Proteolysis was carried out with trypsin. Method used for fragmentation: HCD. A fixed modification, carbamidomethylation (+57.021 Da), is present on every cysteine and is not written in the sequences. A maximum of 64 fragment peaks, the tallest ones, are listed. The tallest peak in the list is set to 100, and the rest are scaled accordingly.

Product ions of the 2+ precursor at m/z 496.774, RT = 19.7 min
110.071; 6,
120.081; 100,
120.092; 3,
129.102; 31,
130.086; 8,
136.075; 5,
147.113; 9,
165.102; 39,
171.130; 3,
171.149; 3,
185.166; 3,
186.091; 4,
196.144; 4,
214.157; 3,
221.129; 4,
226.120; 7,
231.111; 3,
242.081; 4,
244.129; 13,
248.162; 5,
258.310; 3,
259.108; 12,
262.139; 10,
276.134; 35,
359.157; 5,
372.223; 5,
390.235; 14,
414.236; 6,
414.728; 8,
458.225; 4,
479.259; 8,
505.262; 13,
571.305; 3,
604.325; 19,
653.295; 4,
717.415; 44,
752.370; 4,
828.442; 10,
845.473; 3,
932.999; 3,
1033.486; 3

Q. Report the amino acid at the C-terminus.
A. Lysine [K].

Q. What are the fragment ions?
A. [(147.113, "y1 +K"), (262.139, "y2 +D"), (390.235, "y3 +K"), (505.262, "y4 +D"), (604.325, "y5 +V"), (717.415, "y6 +I"), (845.473, "y7 +Q"), (276.134, "b2 +FQ"), (129.102, "y1-18"), (130.086, "y1-17"), (244.129, "y2-18"), (372.223, "y3-18"), (414.236, "y7-18^2+"), (414.728, "y7-17^2+"), (259.108, "b2-17"), (359.157, "int DKD"), (458.225, "int VDKD"), (120.081, "imm(F)")]

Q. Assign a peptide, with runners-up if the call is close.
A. FQIVDKDK [0.99]